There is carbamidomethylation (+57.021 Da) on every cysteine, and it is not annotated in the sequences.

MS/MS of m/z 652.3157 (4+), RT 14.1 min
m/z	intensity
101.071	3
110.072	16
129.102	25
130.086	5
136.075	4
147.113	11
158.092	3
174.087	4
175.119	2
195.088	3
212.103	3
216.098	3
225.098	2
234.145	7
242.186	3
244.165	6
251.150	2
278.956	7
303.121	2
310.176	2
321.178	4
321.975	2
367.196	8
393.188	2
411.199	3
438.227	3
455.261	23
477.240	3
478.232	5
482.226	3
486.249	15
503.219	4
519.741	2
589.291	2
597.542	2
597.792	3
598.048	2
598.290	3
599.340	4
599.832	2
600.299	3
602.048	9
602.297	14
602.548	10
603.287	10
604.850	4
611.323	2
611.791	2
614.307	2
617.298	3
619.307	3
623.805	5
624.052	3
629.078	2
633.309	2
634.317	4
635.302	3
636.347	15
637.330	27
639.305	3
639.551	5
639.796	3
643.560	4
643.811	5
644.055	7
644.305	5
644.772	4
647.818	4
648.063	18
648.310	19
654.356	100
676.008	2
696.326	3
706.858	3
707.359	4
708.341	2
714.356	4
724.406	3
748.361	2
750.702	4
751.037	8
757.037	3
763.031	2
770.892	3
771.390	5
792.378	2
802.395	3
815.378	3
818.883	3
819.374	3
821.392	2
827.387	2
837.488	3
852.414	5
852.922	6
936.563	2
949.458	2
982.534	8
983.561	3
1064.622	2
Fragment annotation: {"147.113": "y1 +K", "234.145": "y2 +S", "321.178": "y3 +S", "486.249": "y8^2+", "600.299": "y10^2+ +VE", "706.858": "y12^2+ +NV", "770.892": "y13^2+ +Q", "852.414": "y14^2+ +Y", "614.307": "y15^3+ +H", "949.458": "y16^2+ +G", "633.309": "y16^3+", "676.008": "y17^3+ +K", "802.395": "y20^3+ +HQN", "602.048": "y20^4+", "623.805": "y21^4+ +S", "129.102": "y1-H2O", "130.086": "y1-NH3", "477.240": "y8-H2O^2+", "225.098": "b4-H2O^2+", "174.087": "a2", "647.818": "p-H2O^4+", "648.063": "p-NH3^4+", "101.071": "imm(Q)", "110.072": "imm(H)", "136.075": "imm(Y)", "602.297": "y20^4+ isotope", "602.548": "y20^4+ 2nd isotope", "624.052": "y21^4+ isotope", "648.310": "p-NH3^4+ isotope", "707.359": "y12^2+ isotope", "771.390": "y13^2+ isotope", "852.922": "y14^2+ isotope"}
Candidate: NSHQNKGHYQNVVEVREEHSSK - firm
Mods: none; Theoretical neutral mass: 2605.2382 Da; Explained intensity: 37%; Cleavages seen: 13 of 21; Protein match: Semenogelin-1 (SEMG1, P04279); Position in protein: 212-233; Species: Homo sapiens

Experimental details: The sample originates from Homo sapiens. Sample conditions: material: ejaculated spermatozoa. Proteolysis: trypsin. The technique used to fragment the peptides was HCD.